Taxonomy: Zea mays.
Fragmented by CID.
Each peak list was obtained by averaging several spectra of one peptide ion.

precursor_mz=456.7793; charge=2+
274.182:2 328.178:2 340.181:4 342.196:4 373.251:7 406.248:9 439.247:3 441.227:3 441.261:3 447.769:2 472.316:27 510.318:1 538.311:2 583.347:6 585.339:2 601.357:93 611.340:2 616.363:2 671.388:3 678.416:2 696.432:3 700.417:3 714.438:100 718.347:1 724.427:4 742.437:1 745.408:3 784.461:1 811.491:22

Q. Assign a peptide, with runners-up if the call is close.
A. TPLEVVVR
Certainty: almost certain
Not ruled out: none

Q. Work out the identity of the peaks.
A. 274.18 [y2]; 373.25 [y3]; 472.32 [y4]; 601.36 [y5]; 714.44 [y6]; 811.49 [y7]; 406.25 [y7^2+]; 441.23 [b4]; 583.35 [y5-18]; 696.43 [y6-18]; 447.77 [precursor-18^2+]; 328.18 [EVV internal]; 340.18 [PLE internal]; 342.20 [LEV internal]; 439.25 [PLEV internal]; 441.26 [LEVV internal]; 538.31 [PLEVV internal]

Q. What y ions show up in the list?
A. y2, y3, y4, y5, y6 and y7.

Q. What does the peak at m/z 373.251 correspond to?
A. m/z 373.251 represents y3, namely the last 3 residues (VVR), charge 1+.